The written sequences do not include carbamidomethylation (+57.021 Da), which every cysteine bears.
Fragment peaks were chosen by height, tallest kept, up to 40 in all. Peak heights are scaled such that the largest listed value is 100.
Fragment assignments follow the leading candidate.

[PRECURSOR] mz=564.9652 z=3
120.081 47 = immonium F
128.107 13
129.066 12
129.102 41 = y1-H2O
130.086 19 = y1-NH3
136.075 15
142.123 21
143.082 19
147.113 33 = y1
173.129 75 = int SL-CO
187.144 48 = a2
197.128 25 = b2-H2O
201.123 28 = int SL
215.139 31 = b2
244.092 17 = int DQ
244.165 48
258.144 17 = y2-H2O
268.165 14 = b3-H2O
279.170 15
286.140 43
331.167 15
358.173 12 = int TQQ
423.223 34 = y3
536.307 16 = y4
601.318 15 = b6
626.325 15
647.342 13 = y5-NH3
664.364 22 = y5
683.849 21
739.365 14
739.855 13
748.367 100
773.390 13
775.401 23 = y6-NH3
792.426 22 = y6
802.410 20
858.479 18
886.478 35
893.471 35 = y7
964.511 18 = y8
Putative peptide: ITASLDQATQQLFEK
P(correct): 0.99
Theoretical neutral mass: 1691.8730 Da
Cleavages seen: 9 of 14
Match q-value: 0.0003
Source protein: Uncharacterized protein (NEMVEDRAFT_v1g63023, A7RM94)
Position in protein: 56-70
Neutral mass: 1691.874 Da

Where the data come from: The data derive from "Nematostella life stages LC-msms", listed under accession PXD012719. The sample comes from Nematostella vectensis. The enzyme used for digestion was trypsin. Analysis was carried out on Q Exactive. Peaks come from MaxQuant's processed lists, in which most multiply charged fragments are given as 1+.